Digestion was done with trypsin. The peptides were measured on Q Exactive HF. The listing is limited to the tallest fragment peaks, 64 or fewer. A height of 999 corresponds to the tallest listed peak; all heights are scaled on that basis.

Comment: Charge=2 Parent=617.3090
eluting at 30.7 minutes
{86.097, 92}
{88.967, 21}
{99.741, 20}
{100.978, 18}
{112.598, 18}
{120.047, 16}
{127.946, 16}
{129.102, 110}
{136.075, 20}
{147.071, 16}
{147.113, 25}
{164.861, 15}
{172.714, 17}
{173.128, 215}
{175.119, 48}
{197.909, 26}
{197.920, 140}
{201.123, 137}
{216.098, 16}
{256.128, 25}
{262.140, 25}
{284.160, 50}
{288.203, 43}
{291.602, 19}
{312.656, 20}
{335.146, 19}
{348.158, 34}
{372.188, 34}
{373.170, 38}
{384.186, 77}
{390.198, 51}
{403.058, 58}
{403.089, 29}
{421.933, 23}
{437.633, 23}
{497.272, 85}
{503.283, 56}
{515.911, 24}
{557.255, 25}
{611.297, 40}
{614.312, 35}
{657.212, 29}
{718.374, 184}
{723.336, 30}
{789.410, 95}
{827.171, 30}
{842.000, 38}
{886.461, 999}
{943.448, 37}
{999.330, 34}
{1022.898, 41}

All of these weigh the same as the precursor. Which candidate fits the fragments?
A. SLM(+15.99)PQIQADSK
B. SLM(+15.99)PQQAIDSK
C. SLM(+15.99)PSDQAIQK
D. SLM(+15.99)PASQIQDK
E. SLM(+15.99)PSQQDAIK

D.

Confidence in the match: very strong, 99%
What each peak is: 86.097: immonium L/I, 129.102: y1-H2O, 147.113: y1, 173.128: a2, 201.123: b2, 216.098: int. SQ, 256.128: int. PAS, 262.140: y2, 284.160: b3-CH4SO, 348.158: b3, 372.188: y3-H2O, 373.170: y3-NH3, 384.186: int. PASQ, 390.198: y3, 497.272: int. PASQI, 503.283: y4, 614.312: y5-NH3, 718.374: y6, 789.410: y7, 886.461: y8